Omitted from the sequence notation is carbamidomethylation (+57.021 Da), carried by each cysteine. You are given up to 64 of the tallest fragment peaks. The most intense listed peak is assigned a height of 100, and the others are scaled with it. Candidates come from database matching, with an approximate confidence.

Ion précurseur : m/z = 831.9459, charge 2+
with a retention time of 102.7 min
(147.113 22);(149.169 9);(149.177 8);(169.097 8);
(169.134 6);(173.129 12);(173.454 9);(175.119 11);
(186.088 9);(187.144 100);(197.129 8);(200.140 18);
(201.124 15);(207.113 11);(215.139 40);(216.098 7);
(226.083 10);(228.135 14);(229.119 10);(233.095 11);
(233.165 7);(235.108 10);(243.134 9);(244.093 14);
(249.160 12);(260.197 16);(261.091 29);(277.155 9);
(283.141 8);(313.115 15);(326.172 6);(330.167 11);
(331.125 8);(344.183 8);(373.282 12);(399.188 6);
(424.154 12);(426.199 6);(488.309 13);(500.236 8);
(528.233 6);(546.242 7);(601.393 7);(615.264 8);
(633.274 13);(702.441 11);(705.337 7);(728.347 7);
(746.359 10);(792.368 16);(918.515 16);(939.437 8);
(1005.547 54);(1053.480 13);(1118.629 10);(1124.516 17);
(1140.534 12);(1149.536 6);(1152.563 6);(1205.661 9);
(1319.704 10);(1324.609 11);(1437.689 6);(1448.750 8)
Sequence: TLENSISSETLDILK [very high, 99%]
PTMs: none | Share of listed intensity explained: 57% | Backbone bonds with an ion: 12 of 14 | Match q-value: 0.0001 | Protein match: YheO-like protein (HMPREF0397_1801, D5RF16) | Neutral mass: 1661.877 Da
Labelled peaks: 147.11 [y1], 173.13 [internal SI-CO], 187.14 [a2], 197.13 [b2-H2O], 201.12 [internal SI], 215.14 [b2], 216.10 [internal EN-CO], 226.08 [internal EN-H2O], 229.12 [internal LD], 243.13 [internal LE], 244.09 [internal EN], 260.20 [y2], 313.12 [internal ENS-H2O], 326.17 [b3-H2O], 330.17 [internal TLD], 331.13 [internal ENS], 344.18 [b3], 373.28 [y3], 488.31 [y4], 528.23 [b5-NH3], 601.39 [y5], 702.44 [y6], 728.35 [b7-NH3], 918.52 [y8], 1005.55 [y9], 1118.63 [y10], 1205.66 [y11], 1319.70 [y12], 1448.75 [y13]

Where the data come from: Origin (species): Fusobacterium nucleatum subsp. nucleatum ATCC 23726. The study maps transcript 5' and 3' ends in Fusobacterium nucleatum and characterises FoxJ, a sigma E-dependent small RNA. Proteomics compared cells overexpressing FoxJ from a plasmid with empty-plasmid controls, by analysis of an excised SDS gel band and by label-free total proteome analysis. Digest: trypsin. The measurements used Orbitrap Fusion as the mass spectrometer and HCD for fragmentation.